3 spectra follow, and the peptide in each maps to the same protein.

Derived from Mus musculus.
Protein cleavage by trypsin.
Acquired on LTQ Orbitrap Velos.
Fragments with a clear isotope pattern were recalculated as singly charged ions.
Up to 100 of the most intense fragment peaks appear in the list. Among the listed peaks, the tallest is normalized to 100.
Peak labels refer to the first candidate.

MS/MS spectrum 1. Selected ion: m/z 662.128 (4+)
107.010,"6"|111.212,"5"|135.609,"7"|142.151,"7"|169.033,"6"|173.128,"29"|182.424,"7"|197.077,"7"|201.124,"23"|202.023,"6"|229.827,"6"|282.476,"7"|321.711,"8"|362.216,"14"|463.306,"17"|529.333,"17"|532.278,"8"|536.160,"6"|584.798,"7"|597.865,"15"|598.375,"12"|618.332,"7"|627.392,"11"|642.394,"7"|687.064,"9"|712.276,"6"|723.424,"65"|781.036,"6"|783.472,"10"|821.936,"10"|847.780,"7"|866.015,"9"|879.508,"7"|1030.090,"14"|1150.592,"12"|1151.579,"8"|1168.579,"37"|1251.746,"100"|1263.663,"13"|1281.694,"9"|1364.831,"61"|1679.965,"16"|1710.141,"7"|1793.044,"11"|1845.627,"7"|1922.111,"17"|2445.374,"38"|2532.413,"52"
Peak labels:
463.31  y2
723.42  y4
362.22  y4++
597.87  y6++
1251.75  y7
1364.83  y8
1679.97  y11
1793.04  y12
1922.11  y13
1030.09  y14++
687.06  y14+++
2445.37  y18
2532.41  y19
201.12  b2
1168.58  b11
584.80  b11++
1281.69  b12
532.28  b10-H2O++
1150.59  b11-H2O
1263.66  b12-H2O
173.13  a2
529.33  internal-GNK(+229.16)
Rank 1: LSSSIVHEIDSILGNK(+229.16)PYSK(+229.16), 99%

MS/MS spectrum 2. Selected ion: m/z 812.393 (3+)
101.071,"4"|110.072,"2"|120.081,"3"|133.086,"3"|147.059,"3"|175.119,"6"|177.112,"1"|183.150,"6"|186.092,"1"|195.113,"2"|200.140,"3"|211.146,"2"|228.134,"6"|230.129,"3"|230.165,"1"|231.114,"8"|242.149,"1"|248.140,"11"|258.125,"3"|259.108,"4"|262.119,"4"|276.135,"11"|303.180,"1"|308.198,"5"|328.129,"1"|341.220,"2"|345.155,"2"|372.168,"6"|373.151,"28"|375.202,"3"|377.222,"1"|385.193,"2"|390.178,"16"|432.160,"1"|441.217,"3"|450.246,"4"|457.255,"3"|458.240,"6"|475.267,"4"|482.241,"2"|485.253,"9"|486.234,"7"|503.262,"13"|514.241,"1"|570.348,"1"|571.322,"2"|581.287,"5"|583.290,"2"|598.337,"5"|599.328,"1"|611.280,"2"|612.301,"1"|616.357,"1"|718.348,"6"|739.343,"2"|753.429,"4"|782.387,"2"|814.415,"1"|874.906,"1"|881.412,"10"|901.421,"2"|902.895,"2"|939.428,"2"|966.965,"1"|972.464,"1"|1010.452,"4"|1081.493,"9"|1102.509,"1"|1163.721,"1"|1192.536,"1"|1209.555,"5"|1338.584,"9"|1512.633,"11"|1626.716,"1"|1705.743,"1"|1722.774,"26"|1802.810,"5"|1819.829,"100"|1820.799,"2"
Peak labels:
175.12  y1
303.18  y2
450.25  y3
581.29  y4
718.35  y5
881.41  y6
1010.45  y7
1081.49  y8
1209.56  y9
1338.58  y10
1512.63  y11
1722.77  y13
1819.83  y14
966.97  y15++
276.14  b2
390.18  b3
503.26  b4
1192.54  y9-NH3
1705.74  y13-NH3
1802.81  y14-NH3
901.42  y14-H2O++
258.13  b2-H2O
259.11  b2-NH3
372.17  b3-H2O
373.15  b3-NH3
485.25  b4-H2O
486.23  b4-NH3
598.34  b5-H2O
101.07  a1
248.14  a2
475.27  a4
183.15  internal-IP-CO
195.11  internal-PP
200.14  internal-NL-CO
211.15  internal-IP
228.13  internal-NL
262.12  internal-FN
308.20  internal-IPP
341.22  internal-NLI
375.20  internal-FNL
385.19  internal-PIC(+71.04)
482.24  internal-PPIC(+71.04)
739.34  internal-PPIC(+71.04)EQ
110.07  H immonium
120.08  F immonium
Rank 1: QFNLIPPIC(+71.04)EQAEYHMFQR, 99%

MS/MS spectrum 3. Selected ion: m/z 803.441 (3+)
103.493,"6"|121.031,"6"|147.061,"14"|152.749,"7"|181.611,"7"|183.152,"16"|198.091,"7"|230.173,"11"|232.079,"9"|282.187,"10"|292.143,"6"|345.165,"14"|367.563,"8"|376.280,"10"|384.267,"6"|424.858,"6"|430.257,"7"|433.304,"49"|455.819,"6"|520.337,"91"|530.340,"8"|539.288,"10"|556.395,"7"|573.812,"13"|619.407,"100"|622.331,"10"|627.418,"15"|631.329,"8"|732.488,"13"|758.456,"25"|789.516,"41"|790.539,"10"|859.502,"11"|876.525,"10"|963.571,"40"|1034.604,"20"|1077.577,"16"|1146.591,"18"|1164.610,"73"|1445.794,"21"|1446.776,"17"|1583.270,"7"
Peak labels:
376.28  y1
433.30  y2
520.34  y3
619.41  y4
732.49  y5
789.52  y6
963.57  y7
1034.60  y8
627.42  b5
758.46  b6
859.50  b7
1077.58  b8
1164.61  b9
1445.79  b12
1146.59  b9-H2O
232.08  internal-C(+71.04)G
282.19  internal-PLA
345.17  internal-C(+71.04)GI
230.17  tag ion
Rank 1: (+229.16)-IGVGAMTW(+31.99)SPLAC(+71.04)GIVSGK(+229.16), 90%

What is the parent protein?
Voltage-gated potassium channel subunit beta-2 (Kcnab2, P62482).

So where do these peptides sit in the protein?
QFNLIPPICEQAEYHMFQR (204-222), IGVGAMTWSPLACGIVSGK (236-254), LSSSIVHEIDSILGNKPYSK (343-362).

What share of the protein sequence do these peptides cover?
Covered: 58 of 367 residues = 16%.